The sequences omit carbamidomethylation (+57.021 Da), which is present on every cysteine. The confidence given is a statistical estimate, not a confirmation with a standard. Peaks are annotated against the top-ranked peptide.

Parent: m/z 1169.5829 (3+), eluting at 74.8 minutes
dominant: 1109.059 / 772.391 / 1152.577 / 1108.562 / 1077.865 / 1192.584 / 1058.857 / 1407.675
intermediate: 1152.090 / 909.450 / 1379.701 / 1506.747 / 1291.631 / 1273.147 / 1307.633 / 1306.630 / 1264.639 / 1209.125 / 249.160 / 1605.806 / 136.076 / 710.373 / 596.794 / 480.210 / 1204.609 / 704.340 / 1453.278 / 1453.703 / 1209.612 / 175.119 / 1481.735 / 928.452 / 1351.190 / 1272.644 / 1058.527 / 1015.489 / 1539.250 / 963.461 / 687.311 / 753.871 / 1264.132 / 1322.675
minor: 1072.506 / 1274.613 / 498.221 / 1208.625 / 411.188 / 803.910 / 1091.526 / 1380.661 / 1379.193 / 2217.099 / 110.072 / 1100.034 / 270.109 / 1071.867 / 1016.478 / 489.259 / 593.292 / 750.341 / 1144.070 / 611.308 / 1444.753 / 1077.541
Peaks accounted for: none
Candidate: none found
Neutral mass: 3505.727 Da

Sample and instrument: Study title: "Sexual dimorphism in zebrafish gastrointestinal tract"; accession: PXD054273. Origin (species): Danio rerio. Sample details: material: gastrointestinal tract. Peptides were produced with trypsin as the protease. Spectra were acquired by HCD fragmentation; the instrument was Q Exactive HF.